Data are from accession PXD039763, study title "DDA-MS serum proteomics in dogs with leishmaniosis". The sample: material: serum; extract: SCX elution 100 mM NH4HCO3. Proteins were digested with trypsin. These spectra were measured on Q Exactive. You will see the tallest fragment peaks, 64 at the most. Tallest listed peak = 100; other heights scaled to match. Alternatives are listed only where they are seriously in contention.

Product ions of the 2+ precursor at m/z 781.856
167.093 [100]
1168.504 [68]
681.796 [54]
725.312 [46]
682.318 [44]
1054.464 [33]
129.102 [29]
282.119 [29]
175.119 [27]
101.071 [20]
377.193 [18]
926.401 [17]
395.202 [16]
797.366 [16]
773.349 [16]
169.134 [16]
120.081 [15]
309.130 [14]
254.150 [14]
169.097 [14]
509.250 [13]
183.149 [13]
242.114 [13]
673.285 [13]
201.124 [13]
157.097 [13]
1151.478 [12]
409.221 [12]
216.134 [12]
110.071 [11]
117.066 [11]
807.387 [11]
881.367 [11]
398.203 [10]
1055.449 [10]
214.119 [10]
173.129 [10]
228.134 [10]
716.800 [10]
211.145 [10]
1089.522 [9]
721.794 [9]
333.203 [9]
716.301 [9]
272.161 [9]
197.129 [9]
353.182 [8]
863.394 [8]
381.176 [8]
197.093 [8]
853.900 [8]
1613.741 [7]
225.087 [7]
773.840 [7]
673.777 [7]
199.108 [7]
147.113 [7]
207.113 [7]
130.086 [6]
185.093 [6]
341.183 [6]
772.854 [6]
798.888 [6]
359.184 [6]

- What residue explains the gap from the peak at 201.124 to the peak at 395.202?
  The residue matching the gap of 194.078 is histidine (H) with carbamidomethylation, residue mass 194.080.

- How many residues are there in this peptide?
  A total of 12 residues.

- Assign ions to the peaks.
  imm. Q (101.071), imm. H (110.071), imm. F (120.081), a2 (173.129), y1 (175.119), b2 (201.124), internal SH[+57.0215] (282.119), internal H[+57.0215]N (309.130), b3-H2O (377.193), b3 (395.202), y3 (409.221), b4 (509.250), y10-NH3^2+ (673.285), y10^2+ (681.796), y11-H2O^2+ (716.301), y11-NH3^2+ (716.800), y11^2+ (725.312), p-H2O^2+ (772.854), p-NH3^2+ (773.349), y6 (797.366), b7 (881.367), y7 (926.401), y8 (1054.464), y9-NH3 (1151.478), y9 (1168.504)

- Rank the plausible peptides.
  ISH[+57.0215]NQEDC[+57.0215]ISFR (very likely)

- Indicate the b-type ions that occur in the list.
  b2, b3, b4 and b7.